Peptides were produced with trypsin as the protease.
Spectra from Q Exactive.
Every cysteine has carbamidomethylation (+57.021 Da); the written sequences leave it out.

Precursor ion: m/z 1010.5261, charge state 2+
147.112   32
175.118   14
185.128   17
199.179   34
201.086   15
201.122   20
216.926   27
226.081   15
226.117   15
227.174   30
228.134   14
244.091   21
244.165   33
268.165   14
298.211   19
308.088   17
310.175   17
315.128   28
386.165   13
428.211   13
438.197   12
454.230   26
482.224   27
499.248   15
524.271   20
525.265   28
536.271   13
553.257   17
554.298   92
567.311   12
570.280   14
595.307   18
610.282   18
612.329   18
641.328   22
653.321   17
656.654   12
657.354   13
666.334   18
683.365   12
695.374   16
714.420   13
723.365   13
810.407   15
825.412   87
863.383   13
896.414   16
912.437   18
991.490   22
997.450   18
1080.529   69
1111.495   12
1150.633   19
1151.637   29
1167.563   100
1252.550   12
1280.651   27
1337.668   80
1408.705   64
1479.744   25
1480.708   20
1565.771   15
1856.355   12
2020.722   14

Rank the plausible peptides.
ILAENAAGLSAPSPSSPFYK (0.99)

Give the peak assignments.
1167.563: y11 | 554.298: y4 | 825.412: y7 | 1337.668: y13 | 1080.529: y10 | 1408.705: y14 | 199.179: a2 | 147.112: y1 | 227.174: b2 | 315.128: internal AEN | 1280.651: y12 | 1479.744: y15 | 991.490: y9-18 | 641.328: y5 | 244.091: internal EN | 524.271: b5-17 | 201.122: internal LS | 298.211: b3 | 912.437: y8 | 612.329: b6 | 595.307: b6-17 | 185.128: internal LA | 553.257: internal PSPSSP | 310.175: y2 | 201.086: internal AE | 226.081: internal EN-18 | 723.365: b8-17 | 428.211: internal LAEN | 386.165: internal AENA | 683.365: b7

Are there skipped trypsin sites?
The peptide contains none.

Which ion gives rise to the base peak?
Peak at m/z 1167.563, assigned y11: the last 11 residues (SAPSPSSPFYK), charge 1+.

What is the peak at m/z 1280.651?
Assignment for m/z 1280.651: y12, i.e. the last 12 residues (LSAPSPSSPFYK), charge 1+.